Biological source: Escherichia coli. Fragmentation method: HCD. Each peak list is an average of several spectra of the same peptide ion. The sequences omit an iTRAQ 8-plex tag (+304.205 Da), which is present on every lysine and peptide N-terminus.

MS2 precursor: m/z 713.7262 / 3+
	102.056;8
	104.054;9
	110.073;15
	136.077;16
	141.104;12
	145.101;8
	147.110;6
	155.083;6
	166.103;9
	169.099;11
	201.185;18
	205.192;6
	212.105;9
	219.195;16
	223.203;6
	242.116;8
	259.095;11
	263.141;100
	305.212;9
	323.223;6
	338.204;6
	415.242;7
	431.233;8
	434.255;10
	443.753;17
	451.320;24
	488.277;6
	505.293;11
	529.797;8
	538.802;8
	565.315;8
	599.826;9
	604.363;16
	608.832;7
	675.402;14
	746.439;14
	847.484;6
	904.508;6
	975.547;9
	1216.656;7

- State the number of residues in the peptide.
  19 amino acid residues.

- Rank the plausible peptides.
  * EAVAATGATASVIYVPAPF | 0.99

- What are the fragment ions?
  263.14 y2; 431.23 y4; 434.26 b1; 505.29 b2; 604.36 b3; 675.40 b4; 746.44 b5; 847.48 b6; 904.51 b7; 975.55 b8; 1216.66 b11-H2O; 141.10 int. PA-CO; 169.10 int. PA; 102.06 imm E; 136.08 imm Y; 305.21 tag ion

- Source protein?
  Succinate--CoA ligase [ADP-forming] subunit alpha (sucD, P0AGE9), residues 59 to 77.

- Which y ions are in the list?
  y2 and y4.

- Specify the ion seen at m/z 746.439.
  That's b5 at m/z 746.439, in other words the first 5 residues (EAVAA), charge 1+.

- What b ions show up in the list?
  b1, b2, b3, b4, b5, b6, b7 and b8.